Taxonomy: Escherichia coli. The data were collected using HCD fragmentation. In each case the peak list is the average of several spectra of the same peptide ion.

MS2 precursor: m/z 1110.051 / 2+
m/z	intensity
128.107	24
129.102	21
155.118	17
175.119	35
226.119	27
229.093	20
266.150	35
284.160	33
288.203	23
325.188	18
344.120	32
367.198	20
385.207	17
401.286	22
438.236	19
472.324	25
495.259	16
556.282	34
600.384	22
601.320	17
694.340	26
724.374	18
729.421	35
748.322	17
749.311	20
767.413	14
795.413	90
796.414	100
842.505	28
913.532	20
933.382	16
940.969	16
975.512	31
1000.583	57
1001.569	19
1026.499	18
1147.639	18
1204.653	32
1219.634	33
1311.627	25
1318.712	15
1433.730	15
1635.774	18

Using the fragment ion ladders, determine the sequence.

A neutral mass of 2218.087 Da follows from the precursor at m/z 1110.051 with charge 2+.

Starting from water plus a proton (19.018), the y series reads from the C-terminus:
y1 175.119: +156.101 = R
y2 288.203: +113.084 = L/I
y3 401.286: +113.083 = L/I
y4 472.324: +71.038 = A
y5 600.384: +128.060 = Q
y6 729.421: +129.037 = E
y7 842.505: +113.084 = L/I
y8 913.532: +71.027 = A
y9 1000.583: +87.051 = S
y10 1147.639: +147.056 = F
y11 1204.653: +57.014 = G
y12 1318.712: +114.059 = N
y13 1433.730: +115.018 = D
y15 1635.774: +202.044 = a gap that could be D + S
The gap from the last y ion to the whole peptide (MH+) is 583.32, which corresponds to a gap of unknown composition

Start at 1.007 (a proton) and follow the b series from the N-terminus:
b? 284.160: +283.153 = a gap of unknown composition
b? 385.207: +101.047 = T

Given the precursor mass, the b ion at 385.207 and the y ion at 1635.774 break bonds that are 199.12 apart: a gap that could be A + K

Putting the steps together: [283.153]T[199.12][202.044]DNGFSALEQALLR. This is not a full sequence. L stands for leucine or isoleucine, which have the same mass.

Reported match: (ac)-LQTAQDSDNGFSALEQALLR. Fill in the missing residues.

283.153 Da is (ac)-LQ, whose residues add up to 283.153.
199.12 Da is AQ, whose residues add up to 199.096.
202.044 Da is DS, whose residues add up to 202.059.
Total: 2218.087 Da calculated, 2218.087 Da from the precursor.

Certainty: 99%
Interpreted peaks: a1 (128.11) | y1 (175.12) | b2-H2O (266.15) | b2 (284.16) | y2 (288.20) | b3-H2O (367.20) | b3 (385.21) | y3 (401.29) | b4-H2O (438.24) | y4 (472.32) | y5 (600.38) | y6 (729.42) | y7 (842.51) | y8 (913.53) | y9 (1000.58) | y10 (1147.64) | y11 (1204.65) | y12 (1318.71) | y13 (1433.73) | y15 (1635.77)